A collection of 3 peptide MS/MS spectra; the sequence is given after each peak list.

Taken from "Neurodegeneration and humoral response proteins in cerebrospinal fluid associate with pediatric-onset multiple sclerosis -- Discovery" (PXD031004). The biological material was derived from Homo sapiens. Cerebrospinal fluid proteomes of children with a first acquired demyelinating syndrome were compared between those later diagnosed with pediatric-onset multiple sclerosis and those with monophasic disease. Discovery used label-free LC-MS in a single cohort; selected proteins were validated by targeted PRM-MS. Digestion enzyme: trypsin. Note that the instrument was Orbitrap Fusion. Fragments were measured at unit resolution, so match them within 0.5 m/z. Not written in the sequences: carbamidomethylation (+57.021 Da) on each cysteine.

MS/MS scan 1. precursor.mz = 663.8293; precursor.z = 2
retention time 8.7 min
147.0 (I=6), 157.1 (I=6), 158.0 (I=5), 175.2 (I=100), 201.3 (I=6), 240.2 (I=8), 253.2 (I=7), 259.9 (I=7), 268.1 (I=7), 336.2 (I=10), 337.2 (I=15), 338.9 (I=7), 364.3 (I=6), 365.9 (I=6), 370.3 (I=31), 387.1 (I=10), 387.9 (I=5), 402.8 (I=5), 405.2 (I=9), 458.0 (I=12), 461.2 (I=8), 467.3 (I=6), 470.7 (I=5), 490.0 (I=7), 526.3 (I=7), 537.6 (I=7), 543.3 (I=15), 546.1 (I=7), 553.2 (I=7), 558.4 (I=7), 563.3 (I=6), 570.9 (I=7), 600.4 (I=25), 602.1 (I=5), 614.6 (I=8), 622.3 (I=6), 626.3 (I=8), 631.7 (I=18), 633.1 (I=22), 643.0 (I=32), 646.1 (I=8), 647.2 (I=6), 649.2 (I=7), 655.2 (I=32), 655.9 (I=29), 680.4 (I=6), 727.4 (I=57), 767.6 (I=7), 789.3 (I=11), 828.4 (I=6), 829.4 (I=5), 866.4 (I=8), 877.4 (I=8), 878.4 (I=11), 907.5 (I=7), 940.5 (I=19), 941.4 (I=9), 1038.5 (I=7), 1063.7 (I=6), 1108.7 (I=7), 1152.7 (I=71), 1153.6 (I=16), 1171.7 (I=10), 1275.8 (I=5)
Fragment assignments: {"175.2": "y1", "1152.7": "b14", "727.4": "y8", "655.2": "precursor-H2O++", "600.4": "b7", "940.5": "y11", "1153.6": "b14 13C", "458.0": "b5", "387.1": "b4", "941.4": "y11 13C", "1038.5": "b12", "767.6": "b10-H2O", "364.3": "y8++", "157.1": "y1-H2O"}
Ranked matches:
1. DEAAAAAGAGPRGGR, 90%
Share of listed intensity explained: 45%; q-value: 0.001; Order not shown by the fragments: D1-A4, G8-R12

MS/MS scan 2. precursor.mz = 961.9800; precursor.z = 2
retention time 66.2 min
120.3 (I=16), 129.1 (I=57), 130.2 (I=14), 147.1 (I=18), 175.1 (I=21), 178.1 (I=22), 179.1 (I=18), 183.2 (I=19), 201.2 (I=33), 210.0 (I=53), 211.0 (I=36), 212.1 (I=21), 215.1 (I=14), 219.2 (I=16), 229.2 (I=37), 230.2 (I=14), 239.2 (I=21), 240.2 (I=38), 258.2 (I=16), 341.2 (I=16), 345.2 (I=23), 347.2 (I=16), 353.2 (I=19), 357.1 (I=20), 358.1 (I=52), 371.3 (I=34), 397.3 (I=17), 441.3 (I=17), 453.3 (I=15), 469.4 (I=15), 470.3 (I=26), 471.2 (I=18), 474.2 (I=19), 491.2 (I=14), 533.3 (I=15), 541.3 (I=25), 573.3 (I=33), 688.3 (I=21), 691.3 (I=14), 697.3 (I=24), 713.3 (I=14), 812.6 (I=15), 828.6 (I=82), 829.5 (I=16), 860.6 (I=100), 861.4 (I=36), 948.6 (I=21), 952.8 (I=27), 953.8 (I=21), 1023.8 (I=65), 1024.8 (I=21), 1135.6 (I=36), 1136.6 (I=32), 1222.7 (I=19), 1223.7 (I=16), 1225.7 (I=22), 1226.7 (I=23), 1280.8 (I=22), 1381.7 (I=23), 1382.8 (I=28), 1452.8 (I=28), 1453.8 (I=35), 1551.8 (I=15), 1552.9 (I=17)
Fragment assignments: {"860.6": "b16++", "1023.8": "y10", "129.1": "y1-H2O", "358.1": "y4", "240.2": "b2-H2O", "371.3": "b3", "573.3": "a5", "1136.6": "y11", "697.3": "b12++", "1024.8": "y10 13C", "353.2": "b3-H2O", "147.1": "y1", "1552.9": "y15", "258.2": "b2", "341.2": "y4-NH3", "120.3": "imm F"}
Ranked matches:
1. QEITEGELKAFM[+15.9949]TAPGGK, 90%
Share of listed intensity explained: 33%; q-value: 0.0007; Order not shown by the fragments: Q1-E2, T4-E7, K9-M12, T13-A14, P15-G16

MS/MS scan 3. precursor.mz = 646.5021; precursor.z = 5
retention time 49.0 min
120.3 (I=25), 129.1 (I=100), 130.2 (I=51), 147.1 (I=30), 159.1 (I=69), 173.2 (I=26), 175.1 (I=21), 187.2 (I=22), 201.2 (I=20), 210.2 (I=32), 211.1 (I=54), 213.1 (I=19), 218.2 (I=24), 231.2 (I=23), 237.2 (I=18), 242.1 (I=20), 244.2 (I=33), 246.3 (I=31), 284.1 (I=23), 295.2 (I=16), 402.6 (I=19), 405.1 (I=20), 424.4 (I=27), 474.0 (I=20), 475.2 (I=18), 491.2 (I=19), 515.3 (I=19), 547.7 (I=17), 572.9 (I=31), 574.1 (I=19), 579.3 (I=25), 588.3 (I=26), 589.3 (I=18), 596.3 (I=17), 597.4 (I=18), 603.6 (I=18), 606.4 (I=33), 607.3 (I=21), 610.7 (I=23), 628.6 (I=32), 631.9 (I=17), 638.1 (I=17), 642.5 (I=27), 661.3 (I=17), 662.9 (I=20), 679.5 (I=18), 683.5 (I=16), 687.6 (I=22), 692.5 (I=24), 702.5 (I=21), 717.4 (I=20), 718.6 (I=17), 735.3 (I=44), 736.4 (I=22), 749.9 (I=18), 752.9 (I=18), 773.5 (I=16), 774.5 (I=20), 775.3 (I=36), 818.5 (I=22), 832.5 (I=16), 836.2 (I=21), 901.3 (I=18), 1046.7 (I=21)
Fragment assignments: {"129.1": "y1-H2O", "159.1": "imm W", "735.3": "y6", "606.4": "y5", "246.3": "y4++", "147.1": "y1", "588.3": "y5-H2O", "218.2": "y2", "818.5": "y7-H2O", "736.4": "y6 13C", "1046.7": "b18++", "717.4": "y6-H2O", "242.1": "b2", "491.2": "y4", "901.3": "b7-H2O", "832.5": "b6"}
Ranked matches:
1. LKCDEWSVNSVGKIECVSAETTEDCIAK, 90%
Share of listed intensity explained: 32%; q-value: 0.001; Order not shown by the fragments: L1-K2, C3-W6, S7-S18, A19-T22, C25-I26